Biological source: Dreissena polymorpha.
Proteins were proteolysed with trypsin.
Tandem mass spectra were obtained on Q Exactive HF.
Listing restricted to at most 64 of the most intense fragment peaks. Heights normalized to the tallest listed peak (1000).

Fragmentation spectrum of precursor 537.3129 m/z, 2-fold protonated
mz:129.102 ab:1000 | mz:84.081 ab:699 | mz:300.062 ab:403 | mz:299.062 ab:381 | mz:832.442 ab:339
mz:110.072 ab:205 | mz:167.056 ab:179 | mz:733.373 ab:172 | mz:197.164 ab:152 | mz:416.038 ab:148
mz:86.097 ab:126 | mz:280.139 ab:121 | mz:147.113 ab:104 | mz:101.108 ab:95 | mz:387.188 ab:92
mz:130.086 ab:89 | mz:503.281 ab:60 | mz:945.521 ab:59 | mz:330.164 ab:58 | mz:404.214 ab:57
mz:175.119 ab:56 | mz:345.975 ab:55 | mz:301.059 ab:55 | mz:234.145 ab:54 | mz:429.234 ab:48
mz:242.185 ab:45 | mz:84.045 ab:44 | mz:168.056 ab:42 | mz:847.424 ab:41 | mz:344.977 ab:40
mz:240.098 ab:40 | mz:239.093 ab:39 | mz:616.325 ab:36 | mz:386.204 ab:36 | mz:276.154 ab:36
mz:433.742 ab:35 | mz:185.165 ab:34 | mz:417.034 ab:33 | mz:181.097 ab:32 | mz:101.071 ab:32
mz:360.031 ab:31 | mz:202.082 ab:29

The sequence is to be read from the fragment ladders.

Precursor: m/z 537.3129; charge: 2+; neutral mass: 1072.611 Da.

We read the y series from the C-terminus, starting from water plus a proton (19.018):
y1 147.113: +128.095 = K
y2 276.154: +129.041 = E
y3 404.214: +128.060 = Q
y4 503.281: +99.067 = V
y6 733.373: +230.092 = a gap (could be E + T, or M + V, in either order)
y7 832.442: +99.069 = V
y8 945.521: +113.079 = L/I
Last y -> MH+ (whole peptide): 128.10 = K

Sequence with mass gaps: KLV[230.092]VQEK. Any L could be I.

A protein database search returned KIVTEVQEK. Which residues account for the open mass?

The gap of 230.092 is TE, calculated 230.090.
The peptide's calculated mass is 1072.613 Da.

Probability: 0.99
Annotation: y1-18 (129.102), immonium K-17 (84.081), y7 (832.442), y6 (733.373), immonium L/I (86.097), y1 (147.113), a1 (101.108), y3-17 (387.188), y1-17 (130.086), y4 (503.281), y8 (945.521), int. VTE (330.164), y3 (404.214), int. VTEV (429.234), b2 (242.185), immonium E-18 (84.045), y3-18 (386.204), y2 (276.154), immonium Q (101.071)